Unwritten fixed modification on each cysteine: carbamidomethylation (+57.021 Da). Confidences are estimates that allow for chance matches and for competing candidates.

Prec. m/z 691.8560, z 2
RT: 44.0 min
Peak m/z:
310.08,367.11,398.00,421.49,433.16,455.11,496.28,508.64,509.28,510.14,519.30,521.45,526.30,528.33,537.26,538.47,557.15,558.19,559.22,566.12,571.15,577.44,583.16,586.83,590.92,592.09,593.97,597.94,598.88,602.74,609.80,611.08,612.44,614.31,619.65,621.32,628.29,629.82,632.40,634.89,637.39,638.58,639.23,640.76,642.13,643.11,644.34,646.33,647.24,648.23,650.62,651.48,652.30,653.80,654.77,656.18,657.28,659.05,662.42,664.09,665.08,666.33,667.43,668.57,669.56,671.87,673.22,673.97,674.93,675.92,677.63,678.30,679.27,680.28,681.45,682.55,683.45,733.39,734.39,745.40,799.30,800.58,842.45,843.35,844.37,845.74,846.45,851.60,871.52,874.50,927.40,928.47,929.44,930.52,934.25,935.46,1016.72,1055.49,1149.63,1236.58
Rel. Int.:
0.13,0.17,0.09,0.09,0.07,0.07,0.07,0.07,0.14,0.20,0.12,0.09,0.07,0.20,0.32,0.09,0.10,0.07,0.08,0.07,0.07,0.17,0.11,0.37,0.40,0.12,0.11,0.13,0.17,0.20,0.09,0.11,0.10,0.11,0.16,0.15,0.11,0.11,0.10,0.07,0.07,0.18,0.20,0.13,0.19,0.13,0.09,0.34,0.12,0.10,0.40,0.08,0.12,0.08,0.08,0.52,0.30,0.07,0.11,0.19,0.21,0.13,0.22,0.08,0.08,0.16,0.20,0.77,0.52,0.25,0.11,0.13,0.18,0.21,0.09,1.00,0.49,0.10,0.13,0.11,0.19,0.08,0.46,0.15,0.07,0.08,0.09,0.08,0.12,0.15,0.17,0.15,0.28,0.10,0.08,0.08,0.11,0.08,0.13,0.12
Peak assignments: p-H2O 2+ at 682.55; y7 at 842.45; y11 2+ at 586.83; y5 at 646.33; y10 2+ at 537.26; y8 at 929.44; b4 at 367.11; b7-NH3 at 621.32; b9 at 874.50; y7 M+1 at 843.35; y4 at 509.28; b3 at 310.08; b11 at 1149.63; y5 M+1 at 647.24; b12 at 1236.58; y6 at 745.40; y8 M+1 at 930.52; y10-H2O at 1055.49
Proposed sequence: [Gln->pyro-Glu]-QVVGSSPVHFQSK
Confidence in the match: 0.99
Elemental formula: C62H95N17O19
Monoisotopic mass: 1381.6990 Da
Precursor error: -1.1 ppm
Share of listed intensity explained: 26%
Bond coverage: 10 of 12
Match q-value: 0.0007
Observed mass: 1381.697 Da
Residues whose order the peaks leave open: Q1-V2, F10-Q11

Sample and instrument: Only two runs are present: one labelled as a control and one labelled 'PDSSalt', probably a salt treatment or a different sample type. Digestion protease: trypsin. Acquired with CID fragmentation. Fragment m/z values are accurate only to about 0.5.